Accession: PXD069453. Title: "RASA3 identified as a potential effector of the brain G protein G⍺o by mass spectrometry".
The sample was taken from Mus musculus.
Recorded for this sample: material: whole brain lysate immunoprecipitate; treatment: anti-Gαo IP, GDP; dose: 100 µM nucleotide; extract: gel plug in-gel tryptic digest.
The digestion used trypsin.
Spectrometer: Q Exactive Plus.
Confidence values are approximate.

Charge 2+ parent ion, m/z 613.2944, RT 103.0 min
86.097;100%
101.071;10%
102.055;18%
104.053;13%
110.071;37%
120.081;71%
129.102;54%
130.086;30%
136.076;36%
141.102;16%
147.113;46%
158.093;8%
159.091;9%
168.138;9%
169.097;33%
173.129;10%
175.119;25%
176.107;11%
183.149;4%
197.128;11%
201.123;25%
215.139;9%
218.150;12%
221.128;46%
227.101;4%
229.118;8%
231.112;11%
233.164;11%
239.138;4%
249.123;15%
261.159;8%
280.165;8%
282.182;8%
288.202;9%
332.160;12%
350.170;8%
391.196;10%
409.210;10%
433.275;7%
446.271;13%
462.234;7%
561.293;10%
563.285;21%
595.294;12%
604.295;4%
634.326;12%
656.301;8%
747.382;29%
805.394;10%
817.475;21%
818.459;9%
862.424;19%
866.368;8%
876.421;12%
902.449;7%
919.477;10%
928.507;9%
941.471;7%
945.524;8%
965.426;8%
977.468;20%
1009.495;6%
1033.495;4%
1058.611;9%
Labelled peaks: [(175.119, "y1 +R"), (446.271, "y4 +SLA"), (561.293, "y5 +D"), (747.382, "y6 +W"), (876.421, "y7 +E"), (977.468, "y8 +T"), (249.123, "b2 +FT"), (350.170, "b3 +T"), (158.093, "y1-NH3"), (231.112, "b2-H2O"), (332.160, "b3-H2O"), (221.128, "a2"), (604.295, "parent-H2O++"), (86.097, "immonium L/I"), (102.055, "immonium E"), (120.081, "immonium F"), (159.091, "immonium W")]
What it could be:
1) FTTEWDSLAR: confident, 99%
Modified residues: none
Formula: C55H80N14O18
Cleavages seen: 6 of 9
Source protein: Nesprin-1 (Syne1, Q6ZWR6)
Residues the ladder does not order: F1-T2, S7-A9